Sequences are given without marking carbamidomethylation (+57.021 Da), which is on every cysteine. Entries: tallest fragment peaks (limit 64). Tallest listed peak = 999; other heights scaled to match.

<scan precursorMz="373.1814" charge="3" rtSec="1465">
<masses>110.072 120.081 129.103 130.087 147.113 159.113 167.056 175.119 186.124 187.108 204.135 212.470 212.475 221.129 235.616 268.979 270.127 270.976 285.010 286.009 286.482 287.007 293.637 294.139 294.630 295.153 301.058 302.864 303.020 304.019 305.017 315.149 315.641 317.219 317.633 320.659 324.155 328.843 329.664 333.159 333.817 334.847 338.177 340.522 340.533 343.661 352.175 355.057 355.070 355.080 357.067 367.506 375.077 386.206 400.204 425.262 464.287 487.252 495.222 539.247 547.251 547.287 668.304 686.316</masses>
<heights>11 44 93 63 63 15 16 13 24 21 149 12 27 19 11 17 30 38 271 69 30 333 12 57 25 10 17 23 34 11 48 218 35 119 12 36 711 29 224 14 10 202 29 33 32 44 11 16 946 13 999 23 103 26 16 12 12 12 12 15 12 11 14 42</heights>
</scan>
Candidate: KKDDS[+79.9663]FLGK
Conf.: fairly high
Also possible: none in contention
Mods: phosphorylation on S5; Calculated mass: 1116.5216 Da; Explained intensity: 12%; Bond coverage: 7 of 8; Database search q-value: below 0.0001; From protein: Alpha-parvin (PARVA, Q9NVD7); Position in protein: 24-32; Neutral mass: 1116.522 Da
What each peak is:
  147.113 y1
  204.135 y2
  317.219 y3
  159.113 y3++
  464.287 y4
  495.222 y8++
  129.103 b2++
  487.252 b4
  130.087 y1-NH3
  186.124 y2-H2O
  187.108 y2-NH3
  235.616 b4-NH3++
  352.175 b6-H3PO4++
  340.522 precursor-H3PO4+++
  367.506 precursor-NH3+++
  120.081 imm F

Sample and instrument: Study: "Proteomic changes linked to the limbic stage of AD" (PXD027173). In terms of species, the sample is from Homo sapiens. Sample conditions: material: brain tissue, entorhinal cortex; clinical group: Alzheimer's disease (Braak stage III-IV); extract: Fe(III)-IMAC phosphopeptide enrichment. The digesting enzyme was trypsin. How were the spectra acquired? On Q Exactive HF, using HCD.